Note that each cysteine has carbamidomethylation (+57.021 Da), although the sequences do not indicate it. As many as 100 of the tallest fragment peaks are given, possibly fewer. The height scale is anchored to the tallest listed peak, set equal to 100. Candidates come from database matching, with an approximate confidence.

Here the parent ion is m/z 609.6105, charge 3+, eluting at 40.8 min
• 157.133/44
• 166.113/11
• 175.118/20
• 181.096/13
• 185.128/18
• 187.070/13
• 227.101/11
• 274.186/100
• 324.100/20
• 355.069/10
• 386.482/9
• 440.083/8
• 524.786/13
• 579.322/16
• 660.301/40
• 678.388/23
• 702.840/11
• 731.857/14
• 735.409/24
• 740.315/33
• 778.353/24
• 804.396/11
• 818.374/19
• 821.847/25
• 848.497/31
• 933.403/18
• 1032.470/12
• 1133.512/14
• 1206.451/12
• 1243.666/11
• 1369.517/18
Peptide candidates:
1) ALYCWTVDHYEDVR, 0.99
Chemical formula: C82H115N21O25S
Monoisotopic mass: 1825.8094 Da
Explained intensity: 56%
Bonds covered: 9 of 13
Observed mass: 1825.810 Da
Assigned peaks: 175.118: y1 +R | 274.186: y2 +V | 818.374: y6 | 933.403: y7 +D | 1032.470: y8 +V | 1133.512: y9 +T | 660.301: y10(2+) +W | 740.315: y11(2+) +C | 821.847: y12(2+) +Y | 185.128: b2 +AL | 157.133: a2 | 324.100: int. YC

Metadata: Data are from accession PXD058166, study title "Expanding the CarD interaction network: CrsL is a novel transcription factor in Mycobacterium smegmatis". Material from Mycolicibacterium smegmatis was analysed. Experimental condition: material: cells; genotype: CarD-FLAG; treatment: anhydrotetracycline induction; dose: 1 ng/mL anhydrotetracycline; time: stationary phase (24 h); medium: Middlebrook 7H9 with 0.2% glycerol and 0.05% Tween 80; extract: anti-FLAG immunoprecipitation eluate. enzyme=trypsin. Fragment spectra were generated by HCD and measured on Orbitrap Fusion Lumos.